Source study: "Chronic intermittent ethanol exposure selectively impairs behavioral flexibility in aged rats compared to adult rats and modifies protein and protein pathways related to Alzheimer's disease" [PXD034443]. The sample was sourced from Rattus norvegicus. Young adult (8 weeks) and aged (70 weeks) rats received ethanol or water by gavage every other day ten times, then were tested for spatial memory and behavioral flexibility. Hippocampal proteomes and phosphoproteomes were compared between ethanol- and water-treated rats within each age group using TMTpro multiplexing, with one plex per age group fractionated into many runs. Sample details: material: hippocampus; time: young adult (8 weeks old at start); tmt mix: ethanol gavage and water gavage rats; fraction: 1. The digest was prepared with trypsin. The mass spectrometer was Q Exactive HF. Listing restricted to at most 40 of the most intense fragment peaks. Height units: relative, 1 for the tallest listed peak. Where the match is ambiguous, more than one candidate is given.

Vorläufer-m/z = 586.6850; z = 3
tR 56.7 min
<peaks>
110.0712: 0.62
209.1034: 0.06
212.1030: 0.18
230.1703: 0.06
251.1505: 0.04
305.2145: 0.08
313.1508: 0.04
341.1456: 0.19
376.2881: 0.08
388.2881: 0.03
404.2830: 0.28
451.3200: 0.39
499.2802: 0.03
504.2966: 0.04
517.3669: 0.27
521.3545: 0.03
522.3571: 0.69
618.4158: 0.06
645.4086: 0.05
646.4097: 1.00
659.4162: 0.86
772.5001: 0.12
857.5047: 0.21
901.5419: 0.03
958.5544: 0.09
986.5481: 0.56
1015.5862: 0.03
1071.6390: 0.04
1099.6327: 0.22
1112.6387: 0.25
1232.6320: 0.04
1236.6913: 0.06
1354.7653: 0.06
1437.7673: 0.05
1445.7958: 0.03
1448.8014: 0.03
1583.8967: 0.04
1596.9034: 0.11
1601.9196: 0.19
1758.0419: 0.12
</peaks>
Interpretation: [TMTpro]-VIEPNEIHAK[TMTpro] (prob. 99%)
Molecular formula: C67[13C]14H134N16[15N]4O22; Protein match: Methanethiol oxidase (Selenbp1, Q8VIF7); Position in protein: 121-130; Measured neutral mass: 1757.033 Da; Residues whose order the peaks leave open: none
Peak assignments:
- 110.07: immonium H
- 209.10: int(HA)
- 212.10: int(PN)
- 251.15: int(IH)
- 305.21: intact tag
- 341.15: int(EPN)
- 376.29: a1
- 404.28: b1
- 451.32: y1
- 517.37: b2
- 522.36: y2
- 618.42: a3
- 646.41: b3
- 659.42: y3
- 772.50: y4
- 857.50: b5
- 901.54: y5
- 958.55: a6
- 986.55: b6
- 1015.59: y6
- 1071.64: a7
- 1099.63: b7
- 1112.64: y7
- 1236.69: b8
- 1354.77: y9
- 1758.04: precursor